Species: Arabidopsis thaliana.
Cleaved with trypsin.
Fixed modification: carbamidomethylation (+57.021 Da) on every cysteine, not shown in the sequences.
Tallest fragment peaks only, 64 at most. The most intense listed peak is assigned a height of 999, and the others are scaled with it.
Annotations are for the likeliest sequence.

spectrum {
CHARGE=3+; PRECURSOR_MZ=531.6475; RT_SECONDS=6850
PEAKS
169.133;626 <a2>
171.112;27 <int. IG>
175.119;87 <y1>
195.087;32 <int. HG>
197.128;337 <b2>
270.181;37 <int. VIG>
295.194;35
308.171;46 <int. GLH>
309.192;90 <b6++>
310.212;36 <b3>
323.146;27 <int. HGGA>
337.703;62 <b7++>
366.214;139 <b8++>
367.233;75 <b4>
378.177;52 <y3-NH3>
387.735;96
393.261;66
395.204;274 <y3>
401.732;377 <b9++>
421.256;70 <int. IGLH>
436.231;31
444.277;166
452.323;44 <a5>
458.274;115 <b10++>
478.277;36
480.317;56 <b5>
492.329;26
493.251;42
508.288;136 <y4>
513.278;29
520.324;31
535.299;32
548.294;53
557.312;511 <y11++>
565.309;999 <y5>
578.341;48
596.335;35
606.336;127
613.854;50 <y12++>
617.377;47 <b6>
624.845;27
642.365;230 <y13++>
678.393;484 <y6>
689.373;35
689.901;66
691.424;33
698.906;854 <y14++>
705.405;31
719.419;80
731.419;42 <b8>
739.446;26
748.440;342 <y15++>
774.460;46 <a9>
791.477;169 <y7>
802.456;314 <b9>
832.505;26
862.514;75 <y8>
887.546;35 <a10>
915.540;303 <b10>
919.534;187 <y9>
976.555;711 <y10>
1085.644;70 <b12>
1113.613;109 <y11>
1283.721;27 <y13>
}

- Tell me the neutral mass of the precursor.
  M = (m/z − 1.00728) × 3 = 1591.921 Da.

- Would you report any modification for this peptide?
  No, none to report.

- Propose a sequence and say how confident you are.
  1) PVIGLHGGALLGIGYR (confident)